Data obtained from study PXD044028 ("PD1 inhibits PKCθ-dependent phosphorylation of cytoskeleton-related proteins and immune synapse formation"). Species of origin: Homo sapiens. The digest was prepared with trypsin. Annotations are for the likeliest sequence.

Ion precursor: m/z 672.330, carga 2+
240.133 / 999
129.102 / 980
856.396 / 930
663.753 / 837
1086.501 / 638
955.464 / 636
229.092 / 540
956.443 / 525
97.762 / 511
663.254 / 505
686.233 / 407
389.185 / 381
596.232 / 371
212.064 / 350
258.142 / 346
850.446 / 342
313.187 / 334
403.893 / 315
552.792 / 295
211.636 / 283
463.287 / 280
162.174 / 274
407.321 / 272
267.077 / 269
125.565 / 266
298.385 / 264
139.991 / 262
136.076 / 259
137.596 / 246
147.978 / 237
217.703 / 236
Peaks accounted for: 129.102 y1-H2O, 136.076 imm Y, 240.133 b3-H2O, 258.142 b3, 389.185 b4, 463.287 y4, 856.396 y7, 955.464 y8, 1086.501 y9
Leading candidate: ASVMVYDDTSKK
Match probability: 90%
Modifications: none
Chemical formula: C57H94N14O21S
Matched intensity: 41%
Bond coverage: 4 of 11
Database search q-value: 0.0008
Protein match: Ena/VASP-like protein (EVL, Q9UI08)
Protein's organism: Homo sapiens
Observed mass: 1342.645 Da
Order taken from the database: A1-V3, Y6-D8, T9-K12